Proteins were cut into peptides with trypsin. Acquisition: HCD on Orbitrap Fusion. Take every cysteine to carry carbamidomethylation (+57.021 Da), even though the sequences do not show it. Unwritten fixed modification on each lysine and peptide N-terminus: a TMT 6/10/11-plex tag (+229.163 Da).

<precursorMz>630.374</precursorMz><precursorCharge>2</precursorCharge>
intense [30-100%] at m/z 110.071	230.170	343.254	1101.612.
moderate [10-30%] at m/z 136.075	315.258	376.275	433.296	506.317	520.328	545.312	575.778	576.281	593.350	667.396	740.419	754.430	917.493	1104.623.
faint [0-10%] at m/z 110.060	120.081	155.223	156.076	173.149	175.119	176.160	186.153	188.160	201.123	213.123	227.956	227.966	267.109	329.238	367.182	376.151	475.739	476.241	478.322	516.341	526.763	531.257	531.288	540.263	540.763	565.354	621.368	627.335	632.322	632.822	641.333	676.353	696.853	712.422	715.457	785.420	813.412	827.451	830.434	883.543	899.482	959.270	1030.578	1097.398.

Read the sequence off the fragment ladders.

Precursor neutral mass is 1258.733 Da (m/z 630.374, charge state 2+).

y series, reading in from the C-terminus, initial value water plus a proton (19.018):
y1 376.275: +357.257 = K(+229.16)
y2 433.296: +57.021 = G
y3 520.328: +87.032 = S
y4 667.396: +147.068 = F
y5 754.430: +87.034 = S
y6 917.493: +163.063 = Y
Spacing between the final y ion and MH+: 342.25 = L/I with the terminal +229.16

b series from the N-terminal end, starting value H+ (1.007):
b1 343.254: +342.247 = L/I with the terminal +229.16
b2 506.317: +163.063 = Y
b3 593.350: +87.033 = S
b4 740.419: +147.069 = F
b5 827.451: +87.032 = S
Gap from the last b ion to MH+ - H2O: 414.28 = a gap, perhaps G + K(+229.16)

It matches IYSFSGK, which is 1258.733 Da by calculation. Caveat: nothing in these steps tells L from I.

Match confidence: almost certain, 99%
Assigned peaks: 230.170 is whole tag, 343.254 is b1, 917.493 is y6, 315.258 is a1, 754.430 is y5, 376.275 is y1, 520.328 is y3, 593.350 is b3, 433.296 is y2, 667.396 is y4, 740.419 is b4, 506.317 is b2, 136.075 is imm Y, 712.422 is a4, 120.081 is imm F, 478.322 is a2, 565.354 is a3, 827.451 is b5, 621.368 is prec-18^2+, 899.482 is y6-18